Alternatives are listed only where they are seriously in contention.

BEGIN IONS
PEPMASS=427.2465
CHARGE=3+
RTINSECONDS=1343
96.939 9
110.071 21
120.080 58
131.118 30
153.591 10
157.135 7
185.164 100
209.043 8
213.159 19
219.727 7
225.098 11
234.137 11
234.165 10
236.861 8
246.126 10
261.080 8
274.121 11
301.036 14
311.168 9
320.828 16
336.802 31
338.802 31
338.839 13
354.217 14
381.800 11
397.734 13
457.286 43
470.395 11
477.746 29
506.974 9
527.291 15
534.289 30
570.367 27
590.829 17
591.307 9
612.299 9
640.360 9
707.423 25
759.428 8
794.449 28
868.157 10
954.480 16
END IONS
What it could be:
1. VILC(+57.02)SHLGRPK, probability 0.99
Formula: C56H98N18O14S | Bond coverage: 7 of 10 | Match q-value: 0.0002 | From protein: Phosphoglycerate kinase (pgk, A0A0K2G913) | Taxon: Nitrospira moscoviensis
Fragment matches:
- 457.286: y4
- 570.367: y5
- 707.423: y6
- 354.217: y6++
- 794.449: y7
- 397.734: y7++
- 954.480: y8
- 477.746: y8++
- 534.289: y9++
- 590.829: y10++
- 213.159: b2
- 185.164: a2
- 640.360: precursor++
- 225.098: internal SH
- 246.126: internal LC(+57.02)-CO
- 274.121: internal LC(+57.02)
- 110.071: imm H

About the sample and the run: This sample is of Nitrospira moscoviensis origin. Recorded for this sample: run type: fraction series; strain: M-1; genome: NZ_CP011801.1; material: cells; medium: NOB mineral salts medium with nitrite; setting: membrane bioreactor, steady state; extract: soluble protein fraction, high pH reversed-phase fractionated; fraction: high pH fraction 7. Proteolysis: trypsin. Analysis was carried out on Q Exactive.